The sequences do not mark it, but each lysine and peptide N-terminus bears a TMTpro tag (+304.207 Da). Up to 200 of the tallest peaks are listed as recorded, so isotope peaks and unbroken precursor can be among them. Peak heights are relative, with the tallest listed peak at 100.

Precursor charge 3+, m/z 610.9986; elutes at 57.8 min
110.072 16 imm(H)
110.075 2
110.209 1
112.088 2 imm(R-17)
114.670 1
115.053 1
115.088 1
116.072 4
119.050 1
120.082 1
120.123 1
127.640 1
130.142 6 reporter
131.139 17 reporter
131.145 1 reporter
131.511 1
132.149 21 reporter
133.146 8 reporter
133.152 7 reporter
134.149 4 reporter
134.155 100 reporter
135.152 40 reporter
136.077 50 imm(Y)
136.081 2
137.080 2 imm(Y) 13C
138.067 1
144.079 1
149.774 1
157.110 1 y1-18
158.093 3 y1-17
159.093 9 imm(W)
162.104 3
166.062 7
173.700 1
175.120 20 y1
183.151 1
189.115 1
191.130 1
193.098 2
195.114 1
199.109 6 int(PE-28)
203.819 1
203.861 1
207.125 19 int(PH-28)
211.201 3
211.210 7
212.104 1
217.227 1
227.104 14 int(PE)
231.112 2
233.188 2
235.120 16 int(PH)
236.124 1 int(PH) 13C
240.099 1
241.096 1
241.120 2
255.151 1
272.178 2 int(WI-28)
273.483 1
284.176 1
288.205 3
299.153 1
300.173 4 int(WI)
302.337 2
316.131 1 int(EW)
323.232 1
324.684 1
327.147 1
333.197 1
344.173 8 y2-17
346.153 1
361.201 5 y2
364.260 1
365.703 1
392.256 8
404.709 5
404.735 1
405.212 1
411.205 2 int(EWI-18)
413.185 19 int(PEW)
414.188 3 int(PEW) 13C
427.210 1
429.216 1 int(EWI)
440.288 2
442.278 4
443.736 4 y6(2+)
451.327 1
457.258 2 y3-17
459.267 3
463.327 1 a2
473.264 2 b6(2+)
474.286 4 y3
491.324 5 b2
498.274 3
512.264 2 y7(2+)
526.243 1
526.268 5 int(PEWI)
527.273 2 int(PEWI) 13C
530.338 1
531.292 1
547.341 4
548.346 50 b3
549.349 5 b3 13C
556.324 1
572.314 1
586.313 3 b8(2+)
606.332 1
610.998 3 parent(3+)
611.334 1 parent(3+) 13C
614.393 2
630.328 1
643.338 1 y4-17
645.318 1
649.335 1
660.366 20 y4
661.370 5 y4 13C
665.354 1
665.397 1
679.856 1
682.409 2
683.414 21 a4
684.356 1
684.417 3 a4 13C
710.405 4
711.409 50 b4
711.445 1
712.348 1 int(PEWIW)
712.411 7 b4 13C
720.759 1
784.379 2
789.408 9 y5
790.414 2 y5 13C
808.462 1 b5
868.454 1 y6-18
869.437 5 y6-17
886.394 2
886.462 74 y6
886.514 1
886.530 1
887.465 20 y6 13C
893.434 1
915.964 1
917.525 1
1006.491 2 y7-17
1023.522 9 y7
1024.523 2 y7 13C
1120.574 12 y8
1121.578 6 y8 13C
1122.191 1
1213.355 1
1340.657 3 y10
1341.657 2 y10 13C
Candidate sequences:
- SVGYPHPEWIWR (prob. 99%)
Modified residues: only the fixed ones | Chemical formula: C82[13C]7H124N20[15N]2O20 | Theoretical neutral mass: 1829.9538 Da | Precursor error: +11.0 ppm | Backbone bonds with an ion: 10 of 11 | Protein: Neuroplastin (Nptn, P97300) | Location: 260-271 | Organism: Mus musculus | Measured neutral mass: 1829.974 Da | Order taken from the database: S1-V2

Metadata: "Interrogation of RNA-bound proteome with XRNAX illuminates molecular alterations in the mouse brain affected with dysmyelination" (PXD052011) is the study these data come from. This sample is of Mus musculus origin. Conditions of this sample: material: whole brain. Digestion of the proteins employed trypsin. Fragment spectra were generated by HCD and measured on Q Exactive HF-X.